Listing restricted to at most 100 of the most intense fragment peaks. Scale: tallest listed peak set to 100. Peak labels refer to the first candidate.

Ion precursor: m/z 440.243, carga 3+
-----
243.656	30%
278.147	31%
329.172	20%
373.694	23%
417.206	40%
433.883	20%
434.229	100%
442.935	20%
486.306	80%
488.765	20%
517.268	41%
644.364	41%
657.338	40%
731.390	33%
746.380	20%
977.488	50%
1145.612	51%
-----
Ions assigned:
ion	m/z
y4+	486.306
y4++	243.656
y6+	644.364
b5+	517.268
b8+	746.380
b8++	373.694
b9++	417.206
b7-H2O+	657.338
b7-H2O++	329.172
p-H2O+++	434.229
Interpretation: RTATSASASPTLR
Match confidence: 0.90
Runners-up: none
Modified residues: none
Calculated mass: 1317.7001 Da
Explained intensity: 66%
Bonds covered: 4 of 12
Taxon: Mus musculus
Measured neutral mass: 1317.707 Da

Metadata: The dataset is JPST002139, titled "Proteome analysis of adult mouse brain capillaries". The sample originates from Mus musculus. Brain capillary fractions isolated from single mouse brains and whole brain lysates; trypsin digestion with phase transfer surfactant; nanoLC on TripleTOF, information-dependent acquisition (IDA) and DIA/SWATH for quantification. Proteolysis was carried out with trypsin. Measurements were performed with TripleTOF 5600 as the instrument.